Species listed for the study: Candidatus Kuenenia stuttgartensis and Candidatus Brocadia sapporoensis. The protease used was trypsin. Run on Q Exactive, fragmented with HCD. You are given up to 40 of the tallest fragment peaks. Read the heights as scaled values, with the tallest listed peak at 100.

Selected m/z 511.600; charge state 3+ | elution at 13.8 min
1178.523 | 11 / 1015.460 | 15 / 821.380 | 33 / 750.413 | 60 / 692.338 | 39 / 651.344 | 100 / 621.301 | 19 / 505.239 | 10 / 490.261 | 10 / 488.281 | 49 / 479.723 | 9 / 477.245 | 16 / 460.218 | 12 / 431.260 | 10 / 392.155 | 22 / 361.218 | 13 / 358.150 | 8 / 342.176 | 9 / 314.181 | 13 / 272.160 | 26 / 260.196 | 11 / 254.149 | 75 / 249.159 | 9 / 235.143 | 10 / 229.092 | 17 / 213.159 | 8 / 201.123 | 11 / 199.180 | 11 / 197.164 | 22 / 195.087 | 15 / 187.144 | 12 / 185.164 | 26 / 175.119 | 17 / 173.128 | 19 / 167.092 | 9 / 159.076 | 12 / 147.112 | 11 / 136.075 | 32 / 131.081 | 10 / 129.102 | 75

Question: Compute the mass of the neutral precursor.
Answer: 1531.778 Da [(m/z − 1.00728) × 3].

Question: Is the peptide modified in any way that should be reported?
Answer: The answer is no.

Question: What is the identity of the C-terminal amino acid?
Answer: Arginine, symbol R.

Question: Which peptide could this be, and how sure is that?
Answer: KIIYGHEAMESVR (confident)

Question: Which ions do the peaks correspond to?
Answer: 136.075: imm(Y); 175.119: y1; 358.150: int. YGH; 361.218: y3; 479.723: y8(2+); 490.261: y4; 621.301: y5; 692.338: y6; 821.380: y7; 1015.460: y9; 1178.523: y10

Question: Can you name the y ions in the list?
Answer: y1, y3, y4, y5, y6, y7, y8, y9 and y10.